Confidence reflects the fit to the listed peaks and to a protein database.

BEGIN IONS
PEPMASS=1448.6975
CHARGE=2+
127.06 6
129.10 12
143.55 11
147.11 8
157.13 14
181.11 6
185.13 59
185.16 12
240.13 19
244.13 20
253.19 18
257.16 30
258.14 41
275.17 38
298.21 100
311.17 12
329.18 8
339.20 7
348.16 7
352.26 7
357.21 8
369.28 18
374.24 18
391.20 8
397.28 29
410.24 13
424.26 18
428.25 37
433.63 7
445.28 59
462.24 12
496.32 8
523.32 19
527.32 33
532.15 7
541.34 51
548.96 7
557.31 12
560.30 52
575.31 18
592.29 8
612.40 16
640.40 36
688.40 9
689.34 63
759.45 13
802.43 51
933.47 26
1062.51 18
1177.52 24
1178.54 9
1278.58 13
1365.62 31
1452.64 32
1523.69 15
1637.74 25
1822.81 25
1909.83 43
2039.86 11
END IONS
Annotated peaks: y1 +K (147.11) | y2 +Q (275.17) | y3 +V (374.24) | y4 +A (445.28) | y5 +D (560.30) | y6 +E (689.34) | y7 +L (802.43) | y8 +M (933.47) | y9 +E (1062.51) | y10 +D (1177.52) | y11 +T (1278.58) | y12 +S (1365.62) | y13 +S (1452.64) | y14 +A (1523.69) | y15 +N (1637.74) | y17 +GQ (1822.81) | y18 +S (1909.83) | y22^2+ (1178.54) | b2 +LA (185.13) | b3 +L (298.21) | b4 +V (397.28) | b6 +SG (541.34) | b7 +V (640.40) | y1-H2O (129.10) | y2-H2O (257.16) | y2-NH3 (258.14) | y3-NH3 (357.21) | y4-NH3 (428.25) | b6-H2O (523.32) | a2 (157.13) | a4 (369.28) | a7 (612.40) | internal-VSG (244.13) | internal-FAE (348.16) | internal-SGVF (391.20)
Matches: {"LALVSGVFAESGQNASSTDEMLEDAVQK": "99%"}
Modified residues: none | Calculated monoisotopic mass: 2895.3808 Da | Error: -0.1 ppm | Cleavages seen: 22 of 27 | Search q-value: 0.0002 | Organism: Bacillus subtilis | Stretches of unproven order: L1-A2, S5-G6, F8-E10, G12-Q13

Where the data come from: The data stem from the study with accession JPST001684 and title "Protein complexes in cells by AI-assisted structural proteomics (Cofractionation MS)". organism=Bacillus subtilis subsp. subtilis str. 168. Sample details: strain: 168. Protease: trypsin. Mass spectrometer: Q Exactive.